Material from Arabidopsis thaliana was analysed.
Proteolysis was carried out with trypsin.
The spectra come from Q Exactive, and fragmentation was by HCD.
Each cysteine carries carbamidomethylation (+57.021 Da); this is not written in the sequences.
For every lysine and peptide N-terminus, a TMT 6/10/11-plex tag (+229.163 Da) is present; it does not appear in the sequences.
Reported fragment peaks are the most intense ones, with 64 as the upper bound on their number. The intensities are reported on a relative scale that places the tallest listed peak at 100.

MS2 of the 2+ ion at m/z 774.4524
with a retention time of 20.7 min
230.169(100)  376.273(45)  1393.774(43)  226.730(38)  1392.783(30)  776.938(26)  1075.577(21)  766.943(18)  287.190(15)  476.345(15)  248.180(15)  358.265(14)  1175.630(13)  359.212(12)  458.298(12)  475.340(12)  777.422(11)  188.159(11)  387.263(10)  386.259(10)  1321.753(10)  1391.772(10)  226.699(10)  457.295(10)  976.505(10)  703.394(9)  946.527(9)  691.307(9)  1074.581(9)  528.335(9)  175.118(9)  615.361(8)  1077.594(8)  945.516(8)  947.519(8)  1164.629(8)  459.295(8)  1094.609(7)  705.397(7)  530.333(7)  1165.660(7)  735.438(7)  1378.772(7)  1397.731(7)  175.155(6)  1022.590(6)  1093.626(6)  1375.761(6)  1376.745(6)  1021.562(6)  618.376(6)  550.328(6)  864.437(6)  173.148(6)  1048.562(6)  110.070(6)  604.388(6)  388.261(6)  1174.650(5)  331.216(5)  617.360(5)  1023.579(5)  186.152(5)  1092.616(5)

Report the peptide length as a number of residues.
Length: 11 residues.

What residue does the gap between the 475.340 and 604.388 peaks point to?
The match is glutamate (E): gap 129.048, residue mass 129.043.

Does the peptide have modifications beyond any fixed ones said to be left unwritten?
Nope.

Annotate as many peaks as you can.
y1 = 376.273 | y2 = 475.340 | y3 = 604.388 | b1 = 287.190 | b2 = 386.259 | b3 = 457.295 | b4 = 528.335 | b5 = 615.361 | y8-NH3 = 1074.581 | a2 = 358.265 | intact tag = 230.169

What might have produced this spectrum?
GVAASSLEEVK (high, 99%)

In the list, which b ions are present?
b1, b2, b3, b4 and b5.

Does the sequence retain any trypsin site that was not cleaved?
None.